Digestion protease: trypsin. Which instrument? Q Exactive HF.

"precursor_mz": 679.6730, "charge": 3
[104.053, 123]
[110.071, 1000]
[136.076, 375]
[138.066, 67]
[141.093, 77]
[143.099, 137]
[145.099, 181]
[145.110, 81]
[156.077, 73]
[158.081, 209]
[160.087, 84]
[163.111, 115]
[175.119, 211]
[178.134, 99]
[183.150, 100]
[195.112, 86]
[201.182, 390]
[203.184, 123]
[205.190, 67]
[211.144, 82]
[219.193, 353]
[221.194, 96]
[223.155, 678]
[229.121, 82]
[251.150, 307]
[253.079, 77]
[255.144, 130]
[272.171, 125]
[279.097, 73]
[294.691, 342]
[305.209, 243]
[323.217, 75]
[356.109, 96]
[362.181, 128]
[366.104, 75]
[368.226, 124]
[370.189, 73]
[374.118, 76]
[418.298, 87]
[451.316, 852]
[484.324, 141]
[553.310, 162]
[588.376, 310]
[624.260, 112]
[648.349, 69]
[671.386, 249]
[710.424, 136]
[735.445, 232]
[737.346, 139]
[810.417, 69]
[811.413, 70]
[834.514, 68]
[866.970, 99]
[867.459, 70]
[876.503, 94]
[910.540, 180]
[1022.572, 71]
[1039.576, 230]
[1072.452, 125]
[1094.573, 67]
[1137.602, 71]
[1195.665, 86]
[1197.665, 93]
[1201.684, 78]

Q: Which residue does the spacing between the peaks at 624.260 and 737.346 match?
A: Gap of 113.086 observed, consistent with residue mass 113.084 for leucine or isoleucine (L/I).

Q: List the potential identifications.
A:
- HIEEDLYDGMVFHK[+304.2054]	secure

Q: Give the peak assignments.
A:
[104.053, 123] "imm. M"
[110.071, 1000] "imm. H"
[136.076, 375] "imm. Y"
[138.066, 67] "none"
[141.093, 77] "none"
[143.099, 137] "none"
[145.099, 181] "none"
[145.110, 81] "none"
[156.077, 73] "none"
[158.081, 209] "none"
[160.087, 84] "none"
[163.111, 115] "none"
[175.119, 211] "none"
[178.134, 99] "none"
[183.150, 100] "none"
[195.112, 86] "none"
[201.182, 390] "none"
[203.184, 123] "none"
[205.190, 67] "none"
[211.144, 82] "none"
[219.193, 353] "none"
[221.194, 96] "none"
[223.155, 678] "a2"
[229.121, 82] "none"
[251.150, 307] "b2"
[253.079, 77] "none"
[255.144, 130] "none"
[272.171, 125] "none"
[279.097, 73] "int(YD)"
[294.691, 342] "y2^2"
[305.209, 243] "tag ion"
[323.217, 75] "none"
[356.109, 96] "int(EED-18)"
[362.181, 128] "b3-18"
[366.104, 75] "none"
[368.226, 124] "y3^2"
[370.189, 73] "none"
[374.118, 76] "int(EED)"
[418.298, 87] "none"
[451.316, 852] "y1"
[484.324, 141] "none"
[553.310, 162] "none"
[588.376, 310] "y2"
[624.260, 112] "b5"
[648.349, 69] "none"
[671.386, 249] "none"
[710.424, 136] "none"
[735.445, 232] "y3"
[737.346, 139] "b6"
[810.417, 69] "none"
[811.413, 70] "none"
[834.514, 68] "y4"
[866.970, 99] "none"
[867.459, 70] "none"
[876.503, 94] "none"
[910.540, 180] "none"
[1022.572, 71] "y6"
[1039.576, 230] "none"
[1072.452, 125] "b9"
[1094.573, 67] "none"
[1137.602, 71] "y7"
[1195.665, 86] "none"
[1197.665, 93] "none"
[1201.684, 78] "none"

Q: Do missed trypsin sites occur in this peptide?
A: No.

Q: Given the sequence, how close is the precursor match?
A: The deviation from the calculated m/z of 679.6733 is -0.4 ppm.

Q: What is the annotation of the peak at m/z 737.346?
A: m/z 737.346: b6, the first 6 residues (HIEEDL), charge 1+.

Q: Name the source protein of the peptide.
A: Beta-parvin (C7M84_000627, A0A423TVY6), residues 218 to 231 (other genes whose proteins hold it: 1).